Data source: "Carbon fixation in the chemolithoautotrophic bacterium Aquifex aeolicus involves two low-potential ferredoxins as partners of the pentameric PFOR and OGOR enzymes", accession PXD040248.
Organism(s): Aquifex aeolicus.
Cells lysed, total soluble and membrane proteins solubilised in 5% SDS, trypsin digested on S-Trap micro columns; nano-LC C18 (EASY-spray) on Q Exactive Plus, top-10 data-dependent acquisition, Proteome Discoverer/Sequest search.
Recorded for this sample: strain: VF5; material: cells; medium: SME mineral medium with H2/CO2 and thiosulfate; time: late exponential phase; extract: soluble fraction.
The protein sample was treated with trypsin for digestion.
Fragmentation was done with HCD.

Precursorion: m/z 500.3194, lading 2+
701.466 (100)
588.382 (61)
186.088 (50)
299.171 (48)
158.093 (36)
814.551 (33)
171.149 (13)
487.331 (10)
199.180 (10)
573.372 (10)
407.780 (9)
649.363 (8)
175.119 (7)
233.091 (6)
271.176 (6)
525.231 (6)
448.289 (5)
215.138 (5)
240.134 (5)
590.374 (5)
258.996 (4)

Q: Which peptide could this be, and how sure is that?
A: NAIITAIRK (very strong, 99%)

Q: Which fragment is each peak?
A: y6 at 701.466 | y5 at 588.382 | b2 at 186.088 | b3 at 299.171 | a2 at 158.093 | y7 at 814.551 | y4 at 487.331 | y7^2 at 407.780 | a3 at 271.176 | int(IT) at 215.138

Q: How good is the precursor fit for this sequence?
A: With a calculated m/z of 500.3191, the error comes to +0.6 ppm.

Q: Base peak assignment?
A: Ion: y6. m/z: 701.466. Corresponds to the last 6 residues (ITAIRK), charge 1+.